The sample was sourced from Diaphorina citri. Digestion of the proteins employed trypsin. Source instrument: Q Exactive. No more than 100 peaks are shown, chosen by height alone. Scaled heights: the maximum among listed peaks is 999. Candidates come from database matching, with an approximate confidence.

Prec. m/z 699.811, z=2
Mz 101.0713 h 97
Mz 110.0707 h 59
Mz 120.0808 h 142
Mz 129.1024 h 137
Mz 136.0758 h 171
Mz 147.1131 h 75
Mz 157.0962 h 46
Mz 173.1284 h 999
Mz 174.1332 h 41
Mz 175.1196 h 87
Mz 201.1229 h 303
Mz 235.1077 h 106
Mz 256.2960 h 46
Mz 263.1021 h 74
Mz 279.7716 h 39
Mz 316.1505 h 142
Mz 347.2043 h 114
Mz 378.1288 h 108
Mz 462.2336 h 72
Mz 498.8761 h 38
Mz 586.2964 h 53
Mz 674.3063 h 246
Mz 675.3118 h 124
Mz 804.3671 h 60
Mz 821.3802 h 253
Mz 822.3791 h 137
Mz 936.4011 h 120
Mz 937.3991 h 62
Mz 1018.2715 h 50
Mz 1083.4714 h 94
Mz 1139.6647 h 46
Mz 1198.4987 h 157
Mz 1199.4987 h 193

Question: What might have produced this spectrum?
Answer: TVDFDFPDDATR (prob. 99%)

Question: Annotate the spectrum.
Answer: immonium F (120.08), a(2) (173.13), a(2) M+1 (174.13), y(1) (175.12), b(2) (201.12), internal DF-CO (235.11), internal DF (263.10), b(3) (316.15), y(3) (347.20), internal DFD (378.13), y(4) (462.23), y(6) (674.31), y(6) M+1 (675.31), b(7)-H2O (804.37), y(7) (821.38), y(7) M+1 (822.38), y(8) (936.40), y(8) M+1 (937.40), y(9) (1083.47), y(10) (1198.50), y(10) M+1 (1199.50)